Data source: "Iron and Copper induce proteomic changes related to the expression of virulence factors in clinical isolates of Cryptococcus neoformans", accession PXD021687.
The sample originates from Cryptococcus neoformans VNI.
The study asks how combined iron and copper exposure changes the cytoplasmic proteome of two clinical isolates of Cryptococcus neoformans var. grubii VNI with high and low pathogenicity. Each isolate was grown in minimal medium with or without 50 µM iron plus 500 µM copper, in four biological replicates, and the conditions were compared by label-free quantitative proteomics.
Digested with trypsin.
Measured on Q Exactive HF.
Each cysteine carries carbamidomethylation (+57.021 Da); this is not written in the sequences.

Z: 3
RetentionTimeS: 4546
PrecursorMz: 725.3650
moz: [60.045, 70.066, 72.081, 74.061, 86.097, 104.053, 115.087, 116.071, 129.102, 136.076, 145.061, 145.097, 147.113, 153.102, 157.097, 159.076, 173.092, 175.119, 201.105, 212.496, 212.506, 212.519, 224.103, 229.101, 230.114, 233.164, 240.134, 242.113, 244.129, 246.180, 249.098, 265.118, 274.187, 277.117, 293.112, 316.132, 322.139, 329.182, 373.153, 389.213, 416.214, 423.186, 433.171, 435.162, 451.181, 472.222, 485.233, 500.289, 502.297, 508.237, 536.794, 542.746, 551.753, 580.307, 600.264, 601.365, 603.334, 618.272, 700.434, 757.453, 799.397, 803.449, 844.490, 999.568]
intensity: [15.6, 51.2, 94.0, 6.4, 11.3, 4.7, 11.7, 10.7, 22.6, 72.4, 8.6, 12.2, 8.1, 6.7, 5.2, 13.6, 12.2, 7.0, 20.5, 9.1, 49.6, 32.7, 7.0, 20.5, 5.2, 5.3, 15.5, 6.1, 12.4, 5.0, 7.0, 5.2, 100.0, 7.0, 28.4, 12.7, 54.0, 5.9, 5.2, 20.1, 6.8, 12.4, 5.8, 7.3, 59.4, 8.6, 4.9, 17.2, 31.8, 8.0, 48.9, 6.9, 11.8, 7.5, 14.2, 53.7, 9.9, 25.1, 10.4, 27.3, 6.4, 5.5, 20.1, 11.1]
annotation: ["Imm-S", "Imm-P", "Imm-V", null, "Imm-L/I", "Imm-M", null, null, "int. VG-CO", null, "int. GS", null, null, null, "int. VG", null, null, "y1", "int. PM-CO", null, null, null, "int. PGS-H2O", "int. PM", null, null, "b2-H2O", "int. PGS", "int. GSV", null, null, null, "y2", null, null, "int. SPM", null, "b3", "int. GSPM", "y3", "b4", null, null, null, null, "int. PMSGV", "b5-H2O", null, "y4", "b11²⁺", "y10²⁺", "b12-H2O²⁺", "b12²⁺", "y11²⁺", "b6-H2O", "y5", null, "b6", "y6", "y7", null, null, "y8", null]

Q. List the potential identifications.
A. EKASSDPGSVGSPMSGVVIDVR [99%]
Another precursor seems to contribute: TGYEPVTVEEVVK (2+), giving 147.113 y1, 159.076 b2, 246.180 y2, 322.139 b3, 451.181 b4, 603.334 y5, 803.449 y7, 999.568 y9